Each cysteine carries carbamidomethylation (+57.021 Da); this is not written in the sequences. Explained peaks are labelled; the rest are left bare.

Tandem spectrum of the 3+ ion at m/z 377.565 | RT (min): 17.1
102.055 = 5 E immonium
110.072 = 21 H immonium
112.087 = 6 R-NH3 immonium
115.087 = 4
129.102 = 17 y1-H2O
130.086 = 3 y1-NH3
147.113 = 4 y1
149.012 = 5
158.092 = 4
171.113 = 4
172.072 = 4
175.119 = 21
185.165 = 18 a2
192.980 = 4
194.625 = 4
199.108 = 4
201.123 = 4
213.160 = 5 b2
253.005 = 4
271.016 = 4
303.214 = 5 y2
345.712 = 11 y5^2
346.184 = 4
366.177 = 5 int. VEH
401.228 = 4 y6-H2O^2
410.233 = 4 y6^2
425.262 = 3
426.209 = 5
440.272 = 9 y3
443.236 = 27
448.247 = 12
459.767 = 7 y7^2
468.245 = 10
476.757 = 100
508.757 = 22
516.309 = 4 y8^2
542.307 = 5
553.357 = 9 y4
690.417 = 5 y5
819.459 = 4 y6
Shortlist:
#1 VLVEHIHRK	near certain, 99%
PTMs: none
Theoretical neutral mass: 1129.6720 Da
Intensity explained: 37%
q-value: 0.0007
Order not fixed by the main ion series: none

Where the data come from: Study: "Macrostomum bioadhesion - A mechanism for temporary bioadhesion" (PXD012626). Sample source (organism): Macrostomum lignano. Sample conditions: strain: DV1. The digesting enzyme was trypsin. Fragment spectra were generated by HCD and measured on Q Exactive.